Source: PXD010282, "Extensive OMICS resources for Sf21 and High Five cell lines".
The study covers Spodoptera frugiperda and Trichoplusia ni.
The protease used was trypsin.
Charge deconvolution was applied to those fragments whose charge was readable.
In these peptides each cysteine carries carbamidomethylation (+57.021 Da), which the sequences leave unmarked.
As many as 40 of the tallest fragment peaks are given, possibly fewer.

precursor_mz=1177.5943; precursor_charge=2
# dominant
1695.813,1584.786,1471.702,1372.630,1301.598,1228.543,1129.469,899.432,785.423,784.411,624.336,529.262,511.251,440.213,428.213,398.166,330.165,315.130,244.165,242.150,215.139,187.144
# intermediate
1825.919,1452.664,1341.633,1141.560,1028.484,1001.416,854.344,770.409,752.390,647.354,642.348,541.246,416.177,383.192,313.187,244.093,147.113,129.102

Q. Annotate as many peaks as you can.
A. 147.11 (y1), 244.17 (y2), 647.35 (y5), 784.41 (y6), 899.43 (y7), 1028.48 (y8), 1141.56 (y9), 1301.60 (y10), 1372.63 (y11), 1471.70 (y12), 1584.79 (y13), 1825.92 (y15), 215.14 (b2), 330.17 (b3), 529.26 (b6), 642.35 (b7), 770.41 (b8), 129.10 (y1-H2O), 1695.81 (y14-NH3), 383.19 (b4-H2O), 440.21 (b5-H2O), 511.25 (b6-H2O), 624.34 (b7-H2O), 752.39 (b8-H2O), 187.14 (a2), 242.15 (internal-IQ), 244.09 (internal-DAG), 313.19 (internal-AIQ), 315.13 (internal-DAGA)

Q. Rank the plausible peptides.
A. TLDAGAIQLVACIEDHQFQPK
P(correct): 99%

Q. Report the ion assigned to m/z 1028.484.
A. At m/z 1028.484 the ion is y8, which denotes the last 8 residues (EDHQFQPK), charge 1+.

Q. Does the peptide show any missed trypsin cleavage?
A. There are none.

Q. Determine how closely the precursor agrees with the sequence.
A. Calc. m/z 1177.5941, error +0.2 ppm.

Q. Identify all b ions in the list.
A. b2, b3, b6, b7 and b8.